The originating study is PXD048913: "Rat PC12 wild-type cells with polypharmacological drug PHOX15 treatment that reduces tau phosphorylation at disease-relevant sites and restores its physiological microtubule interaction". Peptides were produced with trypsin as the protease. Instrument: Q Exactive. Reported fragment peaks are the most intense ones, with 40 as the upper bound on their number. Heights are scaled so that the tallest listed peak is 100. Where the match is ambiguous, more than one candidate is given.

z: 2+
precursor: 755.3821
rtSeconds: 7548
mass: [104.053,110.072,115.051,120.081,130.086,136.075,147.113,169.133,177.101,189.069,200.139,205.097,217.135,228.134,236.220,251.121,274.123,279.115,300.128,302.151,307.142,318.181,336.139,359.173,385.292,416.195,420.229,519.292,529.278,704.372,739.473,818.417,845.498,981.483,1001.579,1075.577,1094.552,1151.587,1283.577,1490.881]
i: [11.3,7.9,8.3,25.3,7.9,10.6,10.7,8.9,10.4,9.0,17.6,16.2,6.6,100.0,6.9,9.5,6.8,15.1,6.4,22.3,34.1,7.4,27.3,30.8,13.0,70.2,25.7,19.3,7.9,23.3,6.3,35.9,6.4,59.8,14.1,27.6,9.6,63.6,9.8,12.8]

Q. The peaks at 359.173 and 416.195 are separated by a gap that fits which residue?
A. Gap: 57.022 | Match: glycine (G) | Residue mass: 57.021

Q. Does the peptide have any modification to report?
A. Yep: carbamylation on the N-terminus and carbamidomethylation on C12.

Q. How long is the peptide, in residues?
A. Its length is 13 residues.

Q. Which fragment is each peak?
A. y1 (147.11) | y2 (307.14) | y3 (420.23) | y4 (519.29) | y6 (704.37) | y7 (818.42) | y8 (981.48) | y9 (1094.55) | y10 (1151.59) | b1 (115.05) | b2 (228.13) | b3 (359.17) | b4 (416.20) | b5 (529.28) | y1-NH3 (130.09) | a2 (200.14) | int MG (189.07) | int LC(cam) (274.12) | int NGQ (300.13) | int LMG (302.15) | M immonium (104.05) | Y immonium (136.08)

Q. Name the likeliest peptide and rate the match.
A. (carb)-ALMGLYNGQVLC(cam)K
Assignment confidence: very likely